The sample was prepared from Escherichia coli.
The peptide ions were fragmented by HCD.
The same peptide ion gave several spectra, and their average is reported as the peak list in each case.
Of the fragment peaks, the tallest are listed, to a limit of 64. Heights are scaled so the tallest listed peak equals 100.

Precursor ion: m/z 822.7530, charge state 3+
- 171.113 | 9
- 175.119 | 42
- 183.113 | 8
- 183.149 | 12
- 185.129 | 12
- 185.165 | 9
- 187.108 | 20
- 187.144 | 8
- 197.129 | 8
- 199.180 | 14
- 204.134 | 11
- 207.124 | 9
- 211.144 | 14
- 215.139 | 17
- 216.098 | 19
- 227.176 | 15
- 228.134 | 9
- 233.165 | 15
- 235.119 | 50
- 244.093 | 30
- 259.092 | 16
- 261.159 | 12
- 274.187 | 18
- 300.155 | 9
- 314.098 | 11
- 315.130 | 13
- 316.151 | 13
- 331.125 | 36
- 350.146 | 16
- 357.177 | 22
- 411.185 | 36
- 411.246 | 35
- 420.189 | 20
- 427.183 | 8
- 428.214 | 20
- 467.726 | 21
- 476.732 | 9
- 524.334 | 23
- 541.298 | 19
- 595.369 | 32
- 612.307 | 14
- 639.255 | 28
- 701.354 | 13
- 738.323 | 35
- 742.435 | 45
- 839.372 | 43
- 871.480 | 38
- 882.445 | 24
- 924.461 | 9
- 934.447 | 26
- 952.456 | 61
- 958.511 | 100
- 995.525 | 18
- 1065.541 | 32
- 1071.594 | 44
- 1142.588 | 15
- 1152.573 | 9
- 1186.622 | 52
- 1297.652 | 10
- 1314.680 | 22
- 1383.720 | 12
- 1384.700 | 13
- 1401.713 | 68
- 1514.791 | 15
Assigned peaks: 175.119 [y1]; 185.129 [internal AL]; 187.144 [internal TL-28]; 197.129 [internal TL-18]; 199.180 [internal LI-28]; 207.124 [a2]; 215.139 [internal TL]; 216.098 [internal SQ]; 227.176 [internal LI]; 235.119 [b2]; 244.093 [internal QD]; 274.187 [y2]; 316.151 [internal DLS]; 331.125 [internal SQD]; 350.146 [b3]; 357.177 [internal QDL]; 411.185 [b8-18^2]; 411.246 [y3]; 420.189 [b8^2]; 467.726 [b9-18^2]; 476.732 [b9^2]; 524.334 [y4]; 595.369 [y5]; 639.255 [b6]; 701.354 [y12^2]; 738.323 [b7]; 742.435 [y6]; 839.372 [b8]; 871.480 [y7]; 924.461 [a9]; 934.447 [b9-18]; 952.456 [b9]; 958.511 [y8]; 1065.541 [b10]; 1071.594 [y9]; 1152.573 [b11]; 1186.622 [y10]; 1297.652 [y11-17]; 1314.680 [y11]; 1401.713 [y12]; 1514.791 [y13]
Top hit: PHDTGMVTLISQDLSEFALHVR
Probability correct: 0.99
Formula: C108H172N30O34S
Calculated mass: 2465.2373 Da
Cleavages seen: 18 of 21
Order not fixed by the main ion series: P1-H2, T4-M6